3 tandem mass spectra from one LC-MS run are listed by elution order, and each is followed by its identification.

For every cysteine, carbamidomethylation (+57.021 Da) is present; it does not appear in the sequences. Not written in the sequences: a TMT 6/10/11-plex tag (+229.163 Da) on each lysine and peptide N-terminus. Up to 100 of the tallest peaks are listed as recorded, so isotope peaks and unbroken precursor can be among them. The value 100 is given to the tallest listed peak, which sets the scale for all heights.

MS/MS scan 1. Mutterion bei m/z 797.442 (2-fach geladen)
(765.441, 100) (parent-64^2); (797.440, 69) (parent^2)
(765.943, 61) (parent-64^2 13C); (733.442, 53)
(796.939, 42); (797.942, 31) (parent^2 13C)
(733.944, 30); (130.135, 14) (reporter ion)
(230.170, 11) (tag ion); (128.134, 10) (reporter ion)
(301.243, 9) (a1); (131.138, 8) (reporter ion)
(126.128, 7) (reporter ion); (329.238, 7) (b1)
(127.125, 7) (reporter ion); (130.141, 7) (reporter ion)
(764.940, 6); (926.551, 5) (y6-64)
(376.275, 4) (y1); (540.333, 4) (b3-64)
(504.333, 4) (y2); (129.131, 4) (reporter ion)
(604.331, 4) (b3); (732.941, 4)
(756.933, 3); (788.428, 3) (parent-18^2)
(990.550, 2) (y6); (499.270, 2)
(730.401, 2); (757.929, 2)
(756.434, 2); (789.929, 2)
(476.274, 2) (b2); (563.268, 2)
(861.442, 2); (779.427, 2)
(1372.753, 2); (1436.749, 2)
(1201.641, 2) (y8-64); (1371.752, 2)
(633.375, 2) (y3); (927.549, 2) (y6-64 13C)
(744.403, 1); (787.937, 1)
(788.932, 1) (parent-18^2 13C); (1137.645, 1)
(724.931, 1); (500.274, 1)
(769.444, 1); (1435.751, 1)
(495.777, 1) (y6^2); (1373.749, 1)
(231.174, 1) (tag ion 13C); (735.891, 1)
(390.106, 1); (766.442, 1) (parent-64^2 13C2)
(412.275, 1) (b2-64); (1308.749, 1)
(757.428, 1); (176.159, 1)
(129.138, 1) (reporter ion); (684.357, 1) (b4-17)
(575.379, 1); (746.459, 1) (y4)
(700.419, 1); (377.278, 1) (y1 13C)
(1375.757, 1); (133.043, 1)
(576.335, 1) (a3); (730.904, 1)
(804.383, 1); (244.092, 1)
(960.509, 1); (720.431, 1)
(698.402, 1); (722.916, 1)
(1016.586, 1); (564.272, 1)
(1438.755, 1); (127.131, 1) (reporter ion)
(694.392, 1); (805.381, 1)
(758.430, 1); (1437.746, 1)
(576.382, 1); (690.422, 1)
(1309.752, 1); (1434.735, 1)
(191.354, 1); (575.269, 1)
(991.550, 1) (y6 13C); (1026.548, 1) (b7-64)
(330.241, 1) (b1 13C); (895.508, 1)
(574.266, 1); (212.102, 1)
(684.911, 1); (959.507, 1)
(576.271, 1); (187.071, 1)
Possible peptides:
  VM[+15.9949]QPM[+15.9949]LEQK - 99%

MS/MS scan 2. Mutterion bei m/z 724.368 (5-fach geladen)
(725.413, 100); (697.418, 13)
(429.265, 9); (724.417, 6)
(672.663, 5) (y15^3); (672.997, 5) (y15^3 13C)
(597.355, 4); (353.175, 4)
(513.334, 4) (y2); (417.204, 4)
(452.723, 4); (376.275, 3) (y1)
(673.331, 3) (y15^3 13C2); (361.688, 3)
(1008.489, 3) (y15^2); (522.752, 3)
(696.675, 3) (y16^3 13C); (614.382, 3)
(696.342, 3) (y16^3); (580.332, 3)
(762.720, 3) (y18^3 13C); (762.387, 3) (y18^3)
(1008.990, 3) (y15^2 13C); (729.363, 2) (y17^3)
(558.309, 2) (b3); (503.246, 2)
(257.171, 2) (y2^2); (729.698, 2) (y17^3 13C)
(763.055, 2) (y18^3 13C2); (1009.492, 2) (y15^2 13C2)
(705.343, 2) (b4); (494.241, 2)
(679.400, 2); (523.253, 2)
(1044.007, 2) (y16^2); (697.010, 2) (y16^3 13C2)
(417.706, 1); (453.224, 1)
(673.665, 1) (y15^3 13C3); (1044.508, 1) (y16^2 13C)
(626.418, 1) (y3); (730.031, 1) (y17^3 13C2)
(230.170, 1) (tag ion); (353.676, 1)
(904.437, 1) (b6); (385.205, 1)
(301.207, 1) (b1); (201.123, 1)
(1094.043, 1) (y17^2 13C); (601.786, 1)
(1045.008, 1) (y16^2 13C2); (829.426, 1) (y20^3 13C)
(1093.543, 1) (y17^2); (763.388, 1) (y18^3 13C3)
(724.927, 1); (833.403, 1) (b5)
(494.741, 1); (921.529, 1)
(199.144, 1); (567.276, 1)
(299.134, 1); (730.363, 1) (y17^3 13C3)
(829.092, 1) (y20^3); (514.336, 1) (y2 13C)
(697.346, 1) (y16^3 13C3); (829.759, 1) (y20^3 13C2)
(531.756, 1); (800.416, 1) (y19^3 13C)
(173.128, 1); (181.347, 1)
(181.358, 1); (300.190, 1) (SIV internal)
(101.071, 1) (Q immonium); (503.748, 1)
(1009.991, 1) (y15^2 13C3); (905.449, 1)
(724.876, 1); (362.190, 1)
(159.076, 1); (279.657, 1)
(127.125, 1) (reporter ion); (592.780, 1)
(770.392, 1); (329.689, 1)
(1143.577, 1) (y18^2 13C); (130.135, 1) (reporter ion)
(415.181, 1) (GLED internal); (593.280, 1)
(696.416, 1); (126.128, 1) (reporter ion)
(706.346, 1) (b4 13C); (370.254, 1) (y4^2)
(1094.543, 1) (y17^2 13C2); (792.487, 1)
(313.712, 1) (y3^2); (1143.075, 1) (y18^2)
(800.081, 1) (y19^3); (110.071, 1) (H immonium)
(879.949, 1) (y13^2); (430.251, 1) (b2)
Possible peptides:
  AEQM[+15.9949]QATGASIVVAPCHNCHGGLEDIIHK - 99%

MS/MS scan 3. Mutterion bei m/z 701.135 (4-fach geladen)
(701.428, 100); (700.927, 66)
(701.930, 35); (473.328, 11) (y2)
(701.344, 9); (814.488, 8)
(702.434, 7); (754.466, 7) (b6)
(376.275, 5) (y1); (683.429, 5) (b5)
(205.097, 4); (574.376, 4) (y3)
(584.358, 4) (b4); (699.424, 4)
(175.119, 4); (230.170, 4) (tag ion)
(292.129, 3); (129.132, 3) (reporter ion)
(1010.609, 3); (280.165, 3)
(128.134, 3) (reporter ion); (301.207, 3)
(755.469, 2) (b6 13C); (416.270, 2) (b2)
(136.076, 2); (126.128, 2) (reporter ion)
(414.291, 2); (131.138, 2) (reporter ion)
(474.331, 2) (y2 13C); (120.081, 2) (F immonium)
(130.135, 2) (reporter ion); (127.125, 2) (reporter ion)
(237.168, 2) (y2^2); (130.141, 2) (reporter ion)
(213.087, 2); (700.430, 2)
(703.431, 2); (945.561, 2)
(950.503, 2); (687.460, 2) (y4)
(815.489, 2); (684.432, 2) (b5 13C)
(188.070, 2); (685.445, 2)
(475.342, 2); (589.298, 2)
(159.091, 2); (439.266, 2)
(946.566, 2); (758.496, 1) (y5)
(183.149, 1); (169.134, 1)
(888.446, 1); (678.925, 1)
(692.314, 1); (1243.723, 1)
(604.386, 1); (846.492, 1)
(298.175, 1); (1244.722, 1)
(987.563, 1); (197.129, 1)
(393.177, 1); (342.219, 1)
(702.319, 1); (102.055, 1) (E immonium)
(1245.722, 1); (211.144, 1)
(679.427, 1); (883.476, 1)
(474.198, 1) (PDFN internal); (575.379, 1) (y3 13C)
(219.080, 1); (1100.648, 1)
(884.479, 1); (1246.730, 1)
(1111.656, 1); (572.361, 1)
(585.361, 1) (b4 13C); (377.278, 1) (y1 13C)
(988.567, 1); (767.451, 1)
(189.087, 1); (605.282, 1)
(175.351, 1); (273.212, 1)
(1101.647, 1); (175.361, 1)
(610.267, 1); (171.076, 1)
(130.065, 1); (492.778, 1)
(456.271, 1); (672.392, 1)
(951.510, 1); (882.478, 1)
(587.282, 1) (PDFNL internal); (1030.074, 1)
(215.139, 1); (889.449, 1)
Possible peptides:
  SVPAVAPDFNLDVEAM[+15.9949]AAAITPK - 90%

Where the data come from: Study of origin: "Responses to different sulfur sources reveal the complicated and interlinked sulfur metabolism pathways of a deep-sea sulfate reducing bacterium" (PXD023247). The sample comes from Oceanidesulfovibrio marinus. Experimental condition: run type: fraction series; strain: CS1; material: cells. The proteins were cleaved with trypsin. Instrument: Q Exactive Plus; fragmentation: HCD.